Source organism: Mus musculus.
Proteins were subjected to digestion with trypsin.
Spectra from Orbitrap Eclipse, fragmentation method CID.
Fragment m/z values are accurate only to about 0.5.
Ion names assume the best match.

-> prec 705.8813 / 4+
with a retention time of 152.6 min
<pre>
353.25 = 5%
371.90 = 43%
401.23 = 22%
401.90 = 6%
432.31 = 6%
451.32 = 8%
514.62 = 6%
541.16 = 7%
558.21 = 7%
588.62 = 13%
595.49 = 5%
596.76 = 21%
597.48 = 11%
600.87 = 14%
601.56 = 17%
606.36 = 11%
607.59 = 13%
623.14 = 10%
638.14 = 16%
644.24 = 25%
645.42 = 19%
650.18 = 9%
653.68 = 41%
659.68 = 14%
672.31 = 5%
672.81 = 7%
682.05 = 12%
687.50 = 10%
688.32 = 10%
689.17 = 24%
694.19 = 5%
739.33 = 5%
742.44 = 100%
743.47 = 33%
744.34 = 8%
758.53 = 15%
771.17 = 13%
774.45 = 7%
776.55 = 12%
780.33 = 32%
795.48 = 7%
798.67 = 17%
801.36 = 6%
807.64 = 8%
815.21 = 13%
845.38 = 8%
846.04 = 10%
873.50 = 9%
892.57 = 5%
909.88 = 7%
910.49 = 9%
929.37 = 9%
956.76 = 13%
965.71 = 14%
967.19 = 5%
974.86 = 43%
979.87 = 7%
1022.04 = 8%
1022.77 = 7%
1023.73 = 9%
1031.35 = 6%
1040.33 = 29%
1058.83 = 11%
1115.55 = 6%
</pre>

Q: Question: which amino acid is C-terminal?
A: R, that is, arginine.

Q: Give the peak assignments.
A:
ion	m/z
y6(2+)	371.90
y3	401.23
b3	606.36
y10(2+)	623.14
b10(2+)	653.68
y11(2+)	672.31
b4-H2O	687.50
b11(2+)	689.17
y6	742.44
y6 M+1	743.47
y13(2+) or b5-H2O	758.53
b5	776.55
b13-H2O(2+)	780.33
y14(2+)	815.21
y7	873.50
b15(2+)	910.49
y16(2+)	929.37
b16-H2O(2+)	965.71
b16(2+)	974.86
y17(2+)	979.87
b17(2+)	1040.33
y19(2+)	1058.83

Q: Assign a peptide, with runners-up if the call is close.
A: (+304.21)-LSTVASTDILATVLEEMPPFPER
Posterior probability: 0.99

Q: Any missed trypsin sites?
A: No.

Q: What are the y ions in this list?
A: y3, y6, y7, y10, y11, y14, y16, y17 and y19.

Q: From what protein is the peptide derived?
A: AP-2 complex subunit alpha-2 (Ap2a2, P17427), residues 585 to 607.